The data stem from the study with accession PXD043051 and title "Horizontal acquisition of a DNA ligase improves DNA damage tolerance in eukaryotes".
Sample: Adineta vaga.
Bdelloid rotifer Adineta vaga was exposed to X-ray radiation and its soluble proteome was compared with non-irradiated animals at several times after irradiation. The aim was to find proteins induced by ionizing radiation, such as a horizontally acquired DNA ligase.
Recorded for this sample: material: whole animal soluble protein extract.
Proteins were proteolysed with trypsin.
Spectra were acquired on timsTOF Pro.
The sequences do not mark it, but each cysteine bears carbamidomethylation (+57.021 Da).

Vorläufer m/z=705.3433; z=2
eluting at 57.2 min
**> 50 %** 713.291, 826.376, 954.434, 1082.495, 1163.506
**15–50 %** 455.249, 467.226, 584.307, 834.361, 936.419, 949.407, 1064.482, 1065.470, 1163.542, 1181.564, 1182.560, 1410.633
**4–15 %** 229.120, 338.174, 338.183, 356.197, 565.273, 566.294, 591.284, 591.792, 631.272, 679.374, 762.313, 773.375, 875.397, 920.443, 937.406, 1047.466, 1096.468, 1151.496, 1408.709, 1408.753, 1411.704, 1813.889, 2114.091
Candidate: EVVQQLMDEYR (confidence 99%)
Modifications: none
Elemental formula: C60H96N16O21S
Mass error: +4.5 ppm
Share of listed intensity explained: 66%
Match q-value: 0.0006
Neutral mass: 1408.672 Da
Fragment matches: 338.183 y2 +YR; 467.226 y3 +E; 713.291 y5 +MD; 826.376 y6 +L; 954.434 y7 +Q; 1082.495 y8 +Q; 1181.564 y9 +V; 591.284 y9^2; 229.120 b2 +EV; 584.307 b5 +VQQ; 936.419 y7-H2O; 937.406 y7-NH3; 1064.482 y8-H2O; 1065.470 y8-NH3; 1163.542 y9-H2O; 566.294 b5-H2O; 679.374 b6-H2O; 1182.560 y9 13C